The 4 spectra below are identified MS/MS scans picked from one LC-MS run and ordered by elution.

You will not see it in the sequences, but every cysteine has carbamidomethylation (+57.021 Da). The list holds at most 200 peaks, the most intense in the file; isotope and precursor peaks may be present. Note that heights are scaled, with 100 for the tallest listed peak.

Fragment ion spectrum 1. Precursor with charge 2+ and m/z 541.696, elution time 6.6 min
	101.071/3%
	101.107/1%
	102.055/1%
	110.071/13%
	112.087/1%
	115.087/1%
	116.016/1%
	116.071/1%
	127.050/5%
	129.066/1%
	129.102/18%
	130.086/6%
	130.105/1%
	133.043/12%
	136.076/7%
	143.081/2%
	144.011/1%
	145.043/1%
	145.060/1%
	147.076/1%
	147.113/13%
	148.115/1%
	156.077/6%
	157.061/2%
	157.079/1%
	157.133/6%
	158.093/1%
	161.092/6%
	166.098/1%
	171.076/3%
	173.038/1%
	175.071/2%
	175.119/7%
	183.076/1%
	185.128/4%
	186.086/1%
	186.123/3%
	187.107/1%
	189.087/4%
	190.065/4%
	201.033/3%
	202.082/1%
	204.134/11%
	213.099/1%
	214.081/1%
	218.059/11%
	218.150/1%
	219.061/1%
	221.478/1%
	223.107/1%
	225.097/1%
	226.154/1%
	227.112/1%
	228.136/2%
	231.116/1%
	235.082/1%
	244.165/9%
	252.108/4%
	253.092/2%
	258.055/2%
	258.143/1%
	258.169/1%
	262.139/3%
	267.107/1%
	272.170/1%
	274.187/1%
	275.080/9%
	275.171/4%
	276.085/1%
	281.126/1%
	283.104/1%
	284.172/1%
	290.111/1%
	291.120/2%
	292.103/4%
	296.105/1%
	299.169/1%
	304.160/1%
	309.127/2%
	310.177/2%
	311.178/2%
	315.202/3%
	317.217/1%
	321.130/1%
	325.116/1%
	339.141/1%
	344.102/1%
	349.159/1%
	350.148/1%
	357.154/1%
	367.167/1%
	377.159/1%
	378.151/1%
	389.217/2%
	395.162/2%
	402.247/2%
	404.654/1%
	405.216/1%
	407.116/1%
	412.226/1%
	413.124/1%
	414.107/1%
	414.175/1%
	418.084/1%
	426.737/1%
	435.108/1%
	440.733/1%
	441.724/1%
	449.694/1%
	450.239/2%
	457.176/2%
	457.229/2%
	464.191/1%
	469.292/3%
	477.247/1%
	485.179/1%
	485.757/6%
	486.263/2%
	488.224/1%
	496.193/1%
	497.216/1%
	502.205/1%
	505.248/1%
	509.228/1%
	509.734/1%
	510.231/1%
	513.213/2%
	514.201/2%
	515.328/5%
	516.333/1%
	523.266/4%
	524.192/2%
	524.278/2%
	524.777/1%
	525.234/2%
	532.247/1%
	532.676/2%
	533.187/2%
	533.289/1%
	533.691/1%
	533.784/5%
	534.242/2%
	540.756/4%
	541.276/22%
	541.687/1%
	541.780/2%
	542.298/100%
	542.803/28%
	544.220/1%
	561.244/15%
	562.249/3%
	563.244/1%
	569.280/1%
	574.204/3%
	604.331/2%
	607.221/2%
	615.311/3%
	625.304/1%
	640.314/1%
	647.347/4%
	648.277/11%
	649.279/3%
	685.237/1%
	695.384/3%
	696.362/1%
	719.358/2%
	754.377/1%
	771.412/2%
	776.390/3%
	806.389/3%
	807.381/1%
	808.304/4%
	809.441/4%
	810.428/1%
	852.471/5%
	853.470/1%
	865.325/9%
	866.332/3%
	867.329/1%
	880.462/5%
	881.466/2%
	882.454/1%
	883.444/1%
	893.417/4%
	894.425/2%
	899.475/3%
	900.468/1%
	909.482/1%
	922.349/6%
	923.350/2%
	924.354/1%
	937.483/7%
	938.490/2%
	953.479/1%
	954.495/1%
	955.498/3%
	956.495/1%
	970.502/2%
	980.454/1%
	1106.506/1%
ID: CGGCSPCER
Chance of being right: 99%
Observed mass: 1081.377 Da | Specificity: one end was not made by the enzyme
Explained peaks: 561.244 -> y4, 133.043 -> a1, 218.059 -> b2, 648.277 -> y5, 865.325 -> y7, 275.080 -> b3, 175.119 -> y1, 922.349 -> y8, 190.065 -> a2, 808.304 -> y6, 562.249 -> y4 isotope, 866.332 -> y7 isotope, 649.279 -> y5 isotope, 923.350 -> y8 isotope, 102.055 -> imm E, 464.191 -> y3, 435.108 -> b4, 281.126 -> y4++, 407.116 -> a4, 304.160 -> y2, 867.329 -> y7 2nd isotope, 544.220 -> y4-NH3, 219.061 -> b2 isotope, 112.087 -> imm R-NH3, 404.654 -> y6++, 924.354 -> y8 2nd isotope, 158.093 -> y1-NH3, 276.085 -> b3 isotope

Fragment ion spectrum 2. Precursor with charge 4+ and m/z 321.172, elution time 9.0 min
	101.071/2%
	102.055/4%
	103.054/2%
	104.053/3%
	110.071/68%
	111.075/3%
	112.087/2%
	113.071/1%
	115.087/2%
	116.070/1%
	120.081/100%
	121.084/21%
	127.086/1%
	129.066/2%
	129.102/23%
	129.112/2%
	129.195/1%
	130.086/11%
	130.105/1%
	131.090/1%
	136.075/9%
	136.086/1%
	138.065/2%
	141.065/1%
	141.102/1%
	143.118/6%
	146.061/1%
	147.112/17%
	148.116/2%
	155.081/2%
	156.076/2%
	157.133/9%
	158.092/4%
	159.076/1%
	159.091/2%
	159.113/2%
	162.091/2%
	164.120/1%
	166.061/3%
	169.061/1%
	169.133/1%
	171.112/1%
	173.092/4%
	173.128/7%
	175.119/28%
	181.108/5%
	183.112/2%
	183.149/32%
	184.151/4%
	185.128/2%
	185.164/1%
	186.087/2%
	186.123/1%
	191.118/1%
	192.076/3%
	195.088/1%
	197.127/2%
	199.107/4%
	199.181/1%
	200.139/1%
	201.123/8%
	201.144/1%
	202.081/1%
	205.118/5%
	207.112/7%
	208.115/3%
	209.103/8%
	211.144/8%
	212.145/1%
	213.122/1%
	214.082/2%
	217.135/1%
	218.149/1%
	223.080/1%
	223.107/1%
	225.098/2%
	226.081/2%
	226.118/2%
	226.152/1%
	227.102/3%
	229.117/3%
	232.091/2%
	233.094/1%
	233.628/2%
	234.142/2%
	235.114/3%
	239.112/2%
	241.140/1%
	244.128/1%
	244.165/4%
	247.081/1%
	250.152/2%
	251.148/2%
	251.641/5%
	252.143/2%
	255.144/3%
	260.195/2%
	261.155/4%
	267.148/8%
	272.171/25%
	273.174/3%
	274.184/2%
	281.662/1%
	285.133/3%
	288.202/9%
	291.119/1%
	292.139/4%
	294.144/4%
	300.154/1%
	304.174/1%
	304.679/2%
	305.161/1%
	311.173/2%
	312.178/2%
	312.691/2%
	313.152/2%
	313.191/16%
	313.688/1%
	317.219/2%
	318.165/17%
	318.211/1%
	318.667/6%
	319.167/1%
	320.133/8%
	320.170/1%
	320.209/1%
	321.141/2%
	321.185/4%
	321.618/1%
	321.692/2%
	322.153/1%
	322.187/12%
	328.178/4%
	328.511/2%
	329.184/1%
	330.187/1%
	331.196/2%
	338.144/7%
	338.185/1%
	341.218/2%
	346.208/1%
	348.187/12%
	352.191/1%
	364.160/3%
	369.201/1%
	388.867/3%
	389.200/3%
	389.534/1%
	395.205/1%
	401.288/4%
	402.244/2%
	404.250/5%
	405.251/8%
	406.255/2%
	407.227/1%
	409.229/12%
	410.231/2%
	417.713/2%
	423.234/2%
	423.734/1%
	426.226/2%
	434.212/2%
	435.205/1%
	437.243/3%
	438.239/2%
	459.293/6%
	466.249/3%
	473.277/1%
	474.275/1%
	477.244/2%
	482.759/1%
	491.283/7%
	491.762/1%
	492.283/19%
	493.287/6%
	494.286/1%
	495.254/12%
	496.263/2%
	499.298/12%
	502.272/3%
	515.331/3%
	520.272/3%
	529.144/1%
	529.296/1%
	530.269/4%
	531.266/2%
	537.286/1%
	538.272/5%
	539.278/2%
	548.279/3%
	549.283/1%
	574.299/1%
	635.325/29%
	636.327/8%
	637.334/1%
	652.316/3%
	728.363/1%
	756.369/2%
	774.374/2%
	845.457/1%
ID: VEAHPIPEHPR
Chance of being right: 99%
Observed mass: 1280.659 Da
Explained peaks: 110.071 -> imm H, 635.325 -> y5, 175.119 -> y1, 272.171 -> y2, 318.165 -> y5++, 409.229 -> y3, 636.327 -> y5 isotope, 201.123 -> a2, 320.133 -> EAH-H2O internal, 338.144 -> EAH internal, 318.667 -> y5++ isotope, 205.118 -> y3++, 538.272 -> y4, 328.178 -> y8+++, 102.055 -> imm E, 158.092 -> y1-NH3, 229.117 -> b2, 255.144 -> y2-NH3, 273.174 -> y2 isotope, 111.075 -> imm H isotope, 364.160 -> PEH internal, 328.511 -> y8+++ isotope, 423.234 -> y7++, 477.244 -> IPEH internal, 410.231 -> y3 isotope, 112.087 -> imm R-NH3, 129.112 -> imm R, 539.278 -> y4 isotope, 482.759 -> y8-H2O++, 574.299 -> PIPEH internal, 423.734 -> y7++ isotope, 845.457 -> y7, 319.167 -> y5++ 2nd isotope, 637.334 -> y5 2nd isotope, 300.154 -> b3, 491.762 -> y8++

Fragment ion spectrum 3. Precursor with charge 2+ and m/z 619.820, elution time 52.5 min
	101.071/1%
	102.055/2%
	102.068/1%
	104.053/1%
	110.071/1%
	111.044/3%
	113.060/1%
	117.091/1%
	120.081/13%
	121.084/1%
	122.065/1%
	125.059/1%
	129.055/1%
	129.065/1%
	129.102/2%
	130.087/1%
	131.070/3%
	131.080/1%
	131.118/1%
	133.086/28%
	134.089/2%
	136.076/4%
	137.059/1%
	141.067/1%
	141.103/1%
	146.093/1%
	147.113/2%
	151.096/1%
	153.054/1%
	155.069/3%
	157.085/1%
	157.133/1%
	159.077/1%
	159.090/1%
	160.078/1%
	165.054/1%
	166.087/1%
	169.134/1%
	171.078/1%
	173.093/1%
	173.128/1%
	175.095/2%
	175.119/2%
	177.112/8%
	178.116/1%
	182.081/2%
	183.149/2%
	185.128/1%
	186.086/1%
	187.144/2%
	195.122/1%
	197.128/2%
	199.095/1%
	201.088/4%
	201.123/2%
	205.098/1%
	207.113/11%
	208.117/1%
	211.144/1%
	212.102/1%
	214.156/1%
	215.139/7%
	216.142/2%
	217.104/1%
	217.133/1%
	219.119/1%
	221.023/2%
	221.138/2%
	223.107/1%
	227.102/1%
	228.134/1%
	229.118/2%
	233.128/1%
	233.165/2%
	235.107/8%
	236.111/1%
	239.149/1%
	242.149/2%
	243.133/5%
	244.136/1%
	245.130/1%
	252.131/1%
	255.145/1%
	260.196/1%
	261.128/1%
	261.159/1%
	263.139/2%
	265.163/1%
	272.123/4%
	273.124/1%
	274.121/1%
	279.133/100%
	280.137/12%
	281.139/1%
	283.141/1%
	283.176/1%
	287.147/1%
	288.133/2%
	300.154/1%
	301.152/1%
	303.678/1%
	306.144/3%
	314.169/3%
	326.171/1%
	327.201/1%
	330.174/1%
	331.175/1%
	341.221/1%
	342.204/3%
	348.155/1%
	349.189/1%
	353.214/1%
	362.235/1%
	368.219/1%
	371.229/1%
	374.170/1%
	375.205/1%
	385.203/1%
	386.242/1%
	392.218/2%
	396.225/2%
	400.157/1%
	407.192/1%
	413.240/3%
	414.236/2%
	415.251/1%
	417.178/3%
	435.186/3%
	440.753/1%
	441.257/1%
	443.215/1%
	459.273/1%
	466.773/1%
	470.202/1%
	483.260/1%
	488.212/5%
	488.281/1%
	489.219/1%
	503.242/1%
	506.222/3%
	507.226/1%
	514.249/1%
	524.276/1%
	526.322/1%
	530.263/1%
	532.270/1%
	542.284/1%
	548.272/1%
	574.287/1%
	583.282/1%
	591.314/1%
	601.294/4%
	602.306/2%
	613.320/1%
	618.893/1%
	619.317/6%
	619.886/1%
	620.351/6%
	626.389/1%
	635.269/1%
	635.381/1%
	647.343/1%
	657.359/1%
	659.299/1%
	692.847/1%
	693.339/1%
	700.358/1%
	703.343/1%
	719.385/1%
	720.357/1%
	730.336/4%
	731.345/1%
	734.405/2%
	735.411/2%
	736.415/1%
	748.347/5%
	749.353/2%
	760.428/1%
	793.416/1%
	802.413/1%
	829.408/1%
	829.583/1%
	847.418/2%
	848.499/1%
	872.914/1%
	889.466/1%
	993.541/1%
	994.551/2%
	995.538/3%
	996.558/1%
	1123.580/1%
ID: SFAEALEVIPY
Chance of being right: 99%
Observed mass: 1237.625 Da | Specificity: one end was not made by the enzyme
Explained peaks: 279.133 -> y2, 120.081 -> imm F, 280.137 -> y2 isotope, 207.113 -> a2, 235.107 -> b2, 215.139 -> LE-CO internal, 488.212 -> b5-H2O, 748.347 -> b7, 243.133 -> LE internal, 601.294 -> b6-H2O, 272.123 -> AEA internal, 730.336 -> b7-H2O, 136.076 -> imm Y, 201.088 -> AE internal, 417.178 -> b4-H2O, 413.240 -> ALEV internal, 306.144 -> b3, 342.204 -> LEV internal, 506.222 -> b5, 314.169 -> EAL internal, 435.186 -> b4, 182.081 -> y1, 102.055 -> imm E, 216.142 -> LE-CO internal isotope, 749.353 -> b7 isotope, 229.118 -> EV internal, 201.123 -> EV-CO internal, 392.218 -> y3, 288.133 -> b3-H2O, 183.149 -> IP-CO internal, 847.418 -> b8, 829.408 -> b8-H2O, 121.084 -> imm F isotope, 443.215 -> EALE internal, 211.144 -> IP internal, 185.128 -> AL internal, 236.111 -> b2 isotope, 720.357 -> a7, 208.117 -> a2 isotope, 157.133 -> AL-CO internal, 244.136 -> LE internal isotope, 489.219 -> b5-H2O isotope, 731.345 -> b7-H2O isotope, 348.155 -> FAE internal, 507.226 -> b5 isotope, 281.139 -> y2 2nd isotope, 273.124 -> AEA internal isotope, 173.093 -> AE-CO internal, 407.192 -> a4

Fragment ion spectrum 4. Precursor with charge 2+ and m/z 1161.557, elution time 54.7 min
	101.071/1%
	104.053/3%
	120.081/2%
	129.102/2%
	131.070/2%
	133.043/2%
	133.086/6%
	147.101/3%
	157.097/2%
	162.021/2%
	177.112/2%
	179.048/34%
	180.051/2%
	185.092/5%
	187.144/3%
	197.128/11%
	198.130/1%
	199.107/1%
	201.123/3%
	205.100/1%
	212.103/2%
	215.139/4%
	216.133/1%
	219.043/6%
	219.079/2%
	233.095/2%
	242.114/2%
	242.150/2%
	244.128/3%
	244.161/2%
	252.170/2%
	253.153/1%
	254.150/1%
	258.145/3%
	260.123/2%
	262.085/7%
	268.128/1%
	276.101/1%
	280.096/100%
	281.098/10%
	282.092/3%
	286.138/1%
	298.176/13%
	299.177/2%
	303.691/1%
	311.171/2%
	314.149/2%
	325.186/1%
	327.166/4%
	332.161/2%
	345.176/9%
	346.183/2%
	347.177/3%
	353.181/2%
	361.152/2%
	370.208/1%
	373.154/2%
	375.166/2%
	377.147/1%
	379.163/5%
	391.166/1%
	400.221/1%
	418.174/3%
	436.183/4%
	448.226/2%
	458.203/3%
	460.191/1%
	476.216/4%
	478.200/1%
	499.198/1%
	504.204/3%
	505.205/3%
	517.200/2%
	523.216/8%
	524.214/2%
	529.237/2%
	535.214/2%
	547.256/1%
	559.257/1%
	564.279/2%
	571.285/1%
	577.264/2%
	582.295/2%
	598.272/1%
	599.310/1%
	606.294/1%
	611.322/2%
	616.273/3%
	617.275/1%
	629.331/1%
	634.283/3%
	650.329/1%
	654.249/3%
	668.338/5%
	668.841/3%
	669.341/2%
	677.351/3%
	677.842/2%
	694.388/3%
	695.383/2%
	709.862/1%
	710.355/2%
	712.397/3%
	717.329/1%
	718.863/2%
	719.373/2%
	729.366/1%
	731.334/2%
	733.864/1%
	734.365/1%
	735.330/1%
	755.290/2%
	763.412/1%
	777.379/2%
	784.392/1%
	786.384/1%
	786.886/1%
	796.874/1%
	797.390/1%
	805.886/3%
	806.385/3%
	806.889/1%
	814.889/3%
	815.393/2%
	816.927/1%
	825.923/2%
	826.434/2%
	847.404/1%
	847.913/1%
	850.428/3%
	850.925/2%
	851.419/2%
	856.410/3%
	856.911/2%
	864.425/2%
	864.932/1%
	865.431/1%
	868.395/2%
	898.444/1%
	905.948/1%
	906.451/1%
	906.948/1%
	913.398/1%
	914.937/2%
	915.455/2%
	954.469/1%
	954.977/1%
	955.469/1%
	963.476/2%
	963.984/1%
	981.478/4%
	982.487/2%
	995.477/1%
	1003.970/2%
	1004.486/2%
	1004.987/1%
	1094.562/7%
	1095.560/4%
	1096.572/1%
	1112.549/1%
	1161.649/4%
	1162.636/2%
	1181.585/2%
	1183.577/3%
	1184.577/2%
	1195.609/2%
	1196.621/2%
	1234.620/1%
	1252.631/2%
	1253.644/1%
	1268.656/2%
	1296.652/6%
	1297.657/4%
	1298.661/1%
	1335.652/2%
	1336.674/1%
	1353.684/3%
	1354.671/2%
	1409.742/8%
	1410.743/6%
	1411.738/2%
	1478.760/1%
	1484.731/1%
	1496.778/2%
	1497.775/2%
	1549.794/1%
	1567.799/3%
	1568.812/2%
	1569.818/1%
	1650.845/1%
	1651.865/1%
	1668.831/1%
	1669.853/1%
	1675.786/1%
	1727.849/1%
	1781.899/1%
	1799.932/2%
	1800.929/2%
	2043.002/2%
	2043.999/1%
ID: LTTPSFGDLNHLISATMSGVTC
Chance of being right: 99%
Observed mass: 2321.099 Da | Specificity: one end was not made by the enzyme
Explained peaks: 280.096 -> y2, 179.048 -> y1, 298.176 -> b3-H2O, 197.128 -> b2-H2O, 281.098 -> y2 isotope, 345.176 -> SGVT internal, 523.216 -> y5, 1409.742 -> b13, 262.085 -> y2-H2O, 1410.743 -> b13 isotope, 1296.652 -> b12, 185.092 -> PS internal, 379.163 -> y3, 1297.657 -> b12 isotope, 436.183 -> y4, 215.139 -> b2, 201.123 -> IS internal, 187.144 -> a2, 504.204 -> PSFGD internal, 418.174 -> y4-H2O, 1183.577 -> b11, 244.128 -> SGV internal, 654.249 -> y6, 258.145 -> GVT internal, 104.053 -> imm M, 1567.799 -> b15, 129.102 -> GV-CO internal, 133.043 -> imm C(cam), 361.152 -> y3-H2O, 219.079 -> MS internal, 825.923 -> b16-H2O++, 299.177 -> b3-H2O isotope, 1411.738 -> b13 2nd isotope, 314.149 -> PSF-H2O internal, 242.114 -> SAT-H2O internal, 157.097 -> GV internal, 1568.812 -> b15 isotope, 963.476 -> b19-H2O++, 332.161 -> PSF internal, 375.166 -> MSGV internal, 755.290 -> y7, 260.123 -> SAT internal, 1799.932 -> b17, 1003.970 -> y19++, 1268.656 -> a12, 1800.929 -> b17 isotope, 1184.577 -> b11 isotope, 1496.778 -> b14, 1497.775 -> b14 isotope, 346.183 -> SGVT internal isotope, 2043.002 -> b20, 120.081 -> imm F, 180.051 -> y1 isotope, 233.095 -> TM internal, 2043.999 -> b20 isotope, 1668.831 -> b16, 1549.794 -> b15-H2O, 1650.845 -> b16-H2O, 199.107 -> TP internal, 377.147 -> TMSG internal, 268.128 -> TPS-H2O internal, 1298.661 -> b12 2nd isotope, 276.101 -> MSG internal, 1569.818 -> b15 2nd isotope, 1675.786 -> y16, 963.984 -> b19-H2O++ isotope, 629.331 -> b6-H2O, 1478.760 -> b14-H2O, 784.392 -> b15++, 205.100 -> TM-CO internal, 391.166 -> SATM internal, 286.138 -> TPS internal, 1781.899 -> b17-H2O, 198.130 -> b2-H2O isotope

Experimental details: This one is from Arabidopsis thaliana. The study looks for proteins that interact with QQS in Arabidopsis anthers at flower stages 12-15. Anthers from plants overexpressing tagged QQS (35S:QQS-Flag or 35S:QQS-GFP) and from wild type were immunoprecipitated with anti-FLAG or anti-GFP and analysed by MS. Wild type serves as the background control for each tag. Anthers at flower stages 12-15 were collected; proteins were immunoprecipitated via the FLAG or GFP tag and analysed by LC-MS/MS on an LTQ instrument. Sample details: material: anthers; time: flower stage 12-15; genotype: QQS overexpression (35S:QQS-Flag); extract: anti-FLAG immunoprecipitation. Enzyme: trypsin. Fragmentation was carried out by HCD, with LTQ as the instrument.